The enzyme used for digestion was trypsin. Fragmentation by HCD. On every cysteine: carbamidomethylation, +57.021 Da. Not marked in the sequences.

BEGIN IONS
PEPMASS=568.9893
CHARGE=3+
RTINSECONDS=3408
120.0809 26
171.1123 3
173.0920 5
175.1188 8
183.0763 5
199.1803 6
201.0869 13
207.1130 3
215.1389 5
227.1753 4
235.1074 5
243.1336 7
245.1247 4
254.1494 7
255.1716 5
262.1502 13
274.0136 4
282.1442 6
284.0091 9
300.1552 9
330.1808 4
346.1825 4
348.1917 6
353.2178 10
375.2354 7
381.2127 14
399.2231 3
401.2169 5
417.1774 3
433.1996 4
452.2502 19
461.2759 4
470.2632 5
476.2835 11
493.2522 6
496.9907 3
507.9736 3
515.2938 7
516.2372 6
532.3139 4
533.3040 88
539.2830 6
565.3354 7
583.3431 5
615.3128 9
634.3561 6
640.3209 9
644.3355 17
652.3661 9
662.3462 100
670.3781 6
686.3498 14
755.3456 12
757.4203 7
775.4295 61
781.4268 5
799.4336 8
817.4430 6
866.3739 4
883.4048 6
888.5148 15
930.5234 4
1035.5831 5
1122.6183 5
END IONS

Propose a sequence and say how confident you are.
EAVVALSFLIEGTISR [0.99]

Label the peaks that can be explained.
F immonium 120.0809
internal AV 171.1123
a2 173.0920
y1 175.1188
b2-18 183.0763
internal LI-28 199.1803
b2 201.0869
internal SF-28 207.1130
internal TI 215.1389
internal LI 227.1753
internal SF 235.1074
internal IE 243.1336
y2-17 245.1247
y2 262.1502
b3-18 282.1442
b3 300.1552
internal LSF-18 330.1808
internal LSF 348.1917
y3 375.2354
b4-18 381.2127
b4 399.2231
b5-18 452.2502
internal LSFL 461.2759
b5 470.2632
y4 476.2835
y5-18 515.2938
y5 533.3040
b6-18 565.3354
b6 583.3431
y6-18 644.3355
b7-18 652.3661
y6 662.3462
b7 670.3781
y7-18 757.4203
y7 775.4295
b8-18 799.4336
b8 817.4430
y8 888.5148
b9 930.5234
y9 1035.5831
y10 1122.6183